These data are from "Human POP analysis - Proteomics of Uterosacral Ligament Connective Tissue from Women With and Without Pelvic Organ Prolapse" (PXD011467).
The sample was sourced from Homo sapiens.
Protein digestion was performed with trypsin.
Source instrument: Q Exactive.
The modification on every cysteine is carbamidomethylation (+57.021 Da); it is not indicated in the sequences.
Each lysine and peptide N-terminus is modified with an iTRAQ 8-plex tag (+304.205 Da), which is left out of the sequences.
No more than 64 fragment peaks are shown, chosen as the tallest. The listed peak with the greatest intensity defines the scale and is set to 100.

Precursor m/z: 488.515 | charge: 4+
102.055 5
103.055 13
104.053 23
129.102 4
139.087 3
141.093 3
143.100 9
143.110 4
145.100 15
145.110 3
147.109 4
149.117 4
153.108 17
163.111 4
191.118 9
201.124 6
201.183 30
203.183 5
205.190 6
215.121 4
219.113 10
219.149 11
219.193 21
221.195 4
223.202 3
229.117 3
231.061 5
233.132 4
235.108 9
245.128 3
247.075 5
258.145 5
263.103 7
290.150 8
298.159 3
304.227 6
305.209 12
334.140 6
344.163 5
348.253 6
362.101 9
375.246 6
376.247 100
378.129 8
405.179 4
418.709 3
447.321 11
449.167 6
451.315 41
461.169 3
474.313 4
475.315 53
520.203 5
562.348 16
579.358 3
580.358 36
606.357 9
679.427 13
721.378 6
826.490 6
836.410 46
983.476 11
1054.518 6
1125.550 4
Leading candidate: AVMDDFAAFVEK [firm, 99%]
Modified residues: only the fixed ones
Molecular formula: C75[13C]14H139N19[15N]2O25S
Monoisotopic mass: 1950.0382 Da
Intensity explained: 69%
Cleavages seen: 11 of 11
Source protein: Albumin (ALB, P02768)
Organism: Homo sapiens
Measured neutral mass: 1950.031 Da
Fragment annotation:
451.32  y1 +K
580.36  y2 +E
679.43  y3 +V
826.49  y4 +F
376.25  b1 +A
475.32  b2 +V
606.36  b3 +M
721.38  b4 +D
836.41  b5 +D
983.48  b6 +F
1054.52  b7 +A
1125.55  b8 +A
562.35  y2-H2O
348.25  a1
447.32  a2
191.12  int FA-CO
201.12  int VE-CO
219.11  int FA
229.12  int VE
231.06  int DD
235.11  int DF-CO
247.08  int MD
263.10  int DF
290.15  int FAA
334.14  int DFA
362.10  int MDD
378.13  int DDF
449.17  int DDFA
461.17  int VMDD
102.06  immonium E
104.05  immonium M
305.21  intact tag